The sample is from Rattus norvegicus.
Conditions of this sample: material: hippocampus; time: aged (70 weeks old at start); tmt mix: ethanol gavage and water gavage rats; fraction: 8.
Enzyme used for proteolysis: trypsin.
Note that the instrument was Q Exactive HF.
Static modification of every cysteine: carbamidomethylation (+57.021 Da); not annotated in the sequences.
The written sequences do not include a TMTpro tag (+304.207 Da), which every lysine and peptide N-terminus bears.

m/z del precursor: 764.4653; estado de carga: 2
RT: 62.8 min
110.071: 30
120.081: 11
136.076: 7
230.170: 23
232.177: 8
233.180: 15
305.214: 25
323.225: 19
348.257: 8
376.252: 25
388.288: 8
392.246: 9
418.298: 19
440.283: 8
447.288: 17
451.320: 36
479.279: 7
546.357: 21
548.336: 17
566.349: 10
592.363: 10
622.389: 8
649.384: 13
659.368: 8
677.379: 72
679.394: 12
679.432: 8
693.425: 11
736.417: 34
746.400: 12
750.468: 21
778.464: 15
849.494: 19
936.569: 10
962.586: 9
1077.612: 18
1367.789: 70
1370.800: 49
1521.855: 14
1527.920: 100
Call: SSLSVALDK (99%)
PTMs: only the fixed ones
Mass error: -0.3 ppm
Share of listed intensity explained: 39%
Bonds covered: 8 of 8
From protein: E3 ubiquitin-protein ligase MIB2 (Mib2, A6IUR4)
Organism: Rattus norvegicus
Measured neutral mass: 1526.916 Da
Peak annotations: 451.32 = y1, 566.35 = y2, 679.43 = y3, 750.47 = y4, 936.57 = y6, 392.25 = b1, 479.28 = b2, 592.36 = b3, 679.39 = b4, 778.46 = b5, 849.49 = b6, 962.59 = b7, 1077.61 = b8, 548.34 = y2-18, 1527.92 = parent, 305.21 = tag ion